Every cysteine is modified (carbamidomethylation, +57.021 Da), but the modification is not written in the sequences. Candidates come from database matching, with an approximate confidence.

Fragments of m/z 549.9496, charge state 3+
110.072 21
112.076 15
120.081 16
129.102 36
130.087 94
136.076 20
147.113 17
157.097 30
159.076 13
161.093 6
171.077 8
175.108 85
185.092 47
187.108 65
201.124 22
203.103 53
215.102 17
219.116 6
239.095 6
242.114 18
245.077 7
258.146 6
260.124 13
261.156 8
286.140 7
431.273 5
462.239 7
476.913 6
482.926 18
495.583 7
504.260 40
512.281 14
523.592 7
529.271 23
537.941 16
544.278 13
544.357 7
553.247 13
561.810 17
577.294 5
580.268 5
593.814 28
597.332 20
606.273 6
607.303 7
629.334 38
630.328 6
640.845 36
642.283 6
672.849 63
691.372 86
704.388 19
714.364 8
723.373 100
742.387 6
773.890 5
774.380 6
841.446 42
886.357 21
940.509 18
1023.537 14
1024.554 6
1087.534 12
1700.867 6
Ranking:
1. TTTSAVM[Oxidation]VHCLRQK	99%
Elemental formula: C67H118N22O22S2 | Calculated monoisotopic mass: 1646.8232 Da | Error: +2.3 ppm | Intensity explained: 65% | Protein: Liver carboxylesterase 1 (CES1, P23141) | Residues: 276-289 | Protein's organism: Homo sapiens | Neutral mass: 1646.827 Da | Order taken from the database: R12-Q13
What each peak is: y(1) = 147.113, y(3) = 431.273, y(4) = 544.357, y(5) = 704.388, y(6) = 841.446, y(7) = 940.509, y(8)++ = 544.278, y(9)++ = 593.814, y(10)++ = 629.334, y(11)++ = 672.849, y(12)++ = 723.373, y(13)++ = 773.890, b(2) = 203.103, y(1)-H2O = 129.102, y(1)-NH3 = 130.087, y(2)-NH3 = 258.146, y(8)-CH4SO++ = 512.281, y(10)-CH4SO++ = 597.332, y(11)-CH4SO++ = 640.845, y(12)-CH4SO++ = 691.372, y(12)-H2O++ = 714.364, b(2)-H2O = 185.092, b(3)-H2O = 286.140, a(2) = 175.108, int SA = 159.076, int TSA-H2O = 242.114, int TSA = 260.124, imm(H) = 110.072

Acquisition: This one is from Homo sapiens. Recorded for this sample: method: Q Exactive, LC-MS/MS. Enzyme: trypsin. Fragmented by HCD.